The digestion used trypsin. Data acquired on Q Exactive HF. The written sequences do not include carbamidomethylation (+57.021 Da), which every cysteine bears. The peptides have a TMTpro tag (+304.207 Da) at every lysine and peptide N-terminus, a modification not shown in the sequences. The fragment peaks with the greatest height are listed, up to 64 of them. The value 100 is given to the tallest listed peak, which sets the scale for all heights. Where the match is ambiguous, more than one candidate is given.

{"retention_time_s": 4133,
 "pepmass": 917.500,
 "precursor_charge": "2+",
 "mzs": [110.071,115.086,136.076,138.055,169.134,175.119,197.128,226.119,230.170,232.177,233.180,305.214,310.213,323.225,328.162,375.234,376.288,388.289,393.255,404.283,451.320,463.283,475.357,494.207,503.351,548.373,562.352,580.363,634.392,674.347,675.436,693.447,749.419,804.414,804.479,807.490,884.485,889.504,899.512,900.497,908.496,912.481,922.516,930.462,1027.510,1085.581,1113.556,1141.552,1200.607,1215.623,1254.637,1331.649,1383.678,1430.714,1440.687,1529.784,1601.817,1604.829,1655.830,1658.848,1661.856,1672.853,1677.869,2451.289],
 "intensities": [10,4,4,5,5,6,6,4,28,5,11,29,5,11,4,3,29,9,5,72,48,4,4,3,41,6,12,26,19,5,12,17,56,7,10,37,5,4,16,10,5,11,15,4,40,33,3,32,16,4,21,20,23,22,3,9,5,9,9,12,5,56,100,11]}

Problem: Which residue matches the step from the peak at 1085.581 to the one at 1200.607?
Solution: The match is aspartate (D): gap 115.026, residue mass 115.027.

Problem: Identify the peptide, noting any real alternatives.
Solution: VVMDYN[Deamidated]NLEK 0.99

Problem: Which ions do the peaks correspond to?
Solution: [(136.08, "imm(Y)"), (305.21, "cleaved tag"), (376.29, "a1"), (404.28, "b1"), (451.32, "y1"), (475.36, "a2"), (503.35, "b2"), (562.35, "y2-H2O"), (580.36, "y2"), (634.39, "b3"), (675.44, "y3-H2O"), (693.45, "y3"), (749.42, "b4"), (807.49, "y4"), (884.49, "a5"), (908.50, "parent-H2O^2"), (912.48, "b5"), (922.52, "y5"), (1027.51, "b6"), (1085.58, "y6"), (1113.56, "a7"), (1141.55, "b7"), (1200.61, "y7"), (1254.64, "b8"), (1331.65, "y8"), (1383.68, "b9"), (1430.71, "y9")]

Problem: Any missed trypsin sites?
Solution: Missed sites: 0.

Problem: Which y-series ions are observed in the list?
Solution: y1, y2, y3, y4, y5, y6, y7, y8 and y9.

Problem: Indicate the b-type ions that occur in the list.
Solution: b1, b2, b3, b4, b5, b6, b7, b8 and b9.

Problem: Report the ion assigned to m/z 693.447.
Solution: m/z 693.447 is due to y3, that is, the last 3 residues (LEK), charge 1+.